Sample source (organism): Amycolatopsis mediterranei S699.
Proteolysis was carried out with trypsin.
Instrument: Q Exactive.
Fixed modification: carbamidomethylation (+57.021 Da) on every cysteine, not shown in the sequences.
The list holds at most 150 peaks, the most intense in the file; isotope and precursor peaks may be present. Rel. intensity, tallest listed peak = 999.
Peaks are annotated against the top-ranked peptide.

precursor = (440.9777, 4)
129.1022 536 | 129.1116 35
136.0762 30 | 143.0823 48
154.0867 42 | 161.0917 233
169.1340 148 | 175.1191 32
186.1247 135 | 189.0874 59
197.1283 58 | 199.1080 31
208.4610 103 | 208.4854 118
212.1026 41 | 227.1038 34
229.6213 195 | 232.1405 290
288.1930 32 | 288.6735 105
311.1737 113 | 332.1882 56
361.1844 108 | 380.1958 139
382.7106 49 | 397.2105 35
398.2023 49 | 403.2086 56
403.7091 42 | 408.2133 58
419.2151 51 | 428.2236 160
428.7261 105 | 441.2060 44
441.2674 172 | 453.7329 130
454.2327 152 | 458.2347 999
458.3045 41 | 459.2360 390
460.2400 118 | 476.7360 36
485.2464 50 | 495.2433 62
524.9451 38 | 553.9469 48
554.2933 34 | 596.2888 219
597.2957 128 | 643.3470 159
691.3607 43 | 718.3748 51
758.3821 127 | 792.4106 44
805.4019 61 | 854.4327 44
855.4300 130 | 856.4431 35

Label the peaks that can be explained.
175.1191 is y1 | 232.1405 is y2 | 361.1844 is y3 | 458.2347 is y4 | 229.6213 is y4²⁺ | 643.3470 is y6 | 758.3821 is y7 | 855.4300 is y8 | 428.2236 is y8²⁺ | 485.2464 is y9²⁺ | 524.9451 is y15³⁺ | 553.9469 is y16³⁺ | 189.0874 is b2 | 596.2888 is b6 | 792.4106 is b8 | 453.7329 is b9²⁺ | 419.2151 is y8-H2O²⁺ | 476.7360 is y9-NH3²⁺ | 161.0917 is a2 | 169.1340 is internal-PV-CO | 186.1247 is internal-GK | 197.1283 is internal-PV | 199.1080 is internal-PE-CO | 212.1026 is internal-NP | 227.1038 is internal-PE | 311.1737 is internal-PVN | 398.2023 is internal-PN(+0.98)GK | 408.2133 is internal-GGRH | 428.7261 is y8²⁺ isotope | 459.2360 is y4 isotope | 460.2400 is y4 2nd isotope | 597.2957 is b6 isotope

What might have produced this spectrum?
TSGGRHPVNPN(+0.98)GKPEGR, probability 0.98

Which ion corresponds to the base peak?
m/z 458.2347 is y4: the last 4 residues (PEGR), charge 1+.